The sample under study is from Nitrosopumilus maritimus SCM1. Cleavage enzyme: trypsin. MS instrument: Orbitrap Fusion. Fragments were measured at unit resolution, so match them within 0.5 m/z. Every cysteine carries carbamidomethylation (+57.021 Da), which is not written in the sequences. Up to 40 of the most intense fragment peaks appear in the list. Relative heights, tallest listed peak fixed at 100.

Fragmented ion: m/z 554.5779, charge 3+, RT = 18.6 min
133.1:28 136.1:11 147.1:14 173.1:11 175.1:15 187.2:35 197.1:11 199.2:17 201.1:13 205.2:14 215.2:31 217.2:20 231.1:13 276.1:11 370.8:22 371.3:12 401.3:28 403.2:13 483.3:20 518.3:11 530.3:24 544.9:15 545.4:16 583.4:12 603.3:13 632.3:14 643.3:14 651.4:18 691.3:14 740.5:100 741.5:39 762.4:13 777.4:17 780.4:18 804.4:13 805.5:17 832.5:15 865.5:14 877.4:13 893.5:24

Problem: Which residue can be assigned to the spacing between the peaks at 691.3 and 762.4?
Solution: A difference of 71.1 is observed; it matches alanine (A), residue mass 71.0.

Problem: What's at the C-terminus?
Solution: Arginine (R)

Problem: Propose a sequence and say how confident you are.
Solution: IMDTDDACPLEPER
ID confidence: confident
Not ruled out: none close

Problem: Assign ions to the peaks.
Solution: 175.1 is y1, 401.3 is y3, 201.1 is y3(2+), 530.3 is y4, 643.3 is y5, 740.5 is y6, 370.8 is y6(2+), 691.3 is b6, 762.4 is b7, 217.2 is a2, 741.5 is y6 M+1

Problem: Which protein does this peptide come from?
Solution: AAA ATPase containing von Willebrand factor type A (VWA) domain (Nmar_1528, A9A4X0), residues 255 to 268.

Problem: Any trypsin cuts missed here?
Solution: No missed cleavages.

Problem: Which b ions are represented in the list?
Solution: b6 and b7.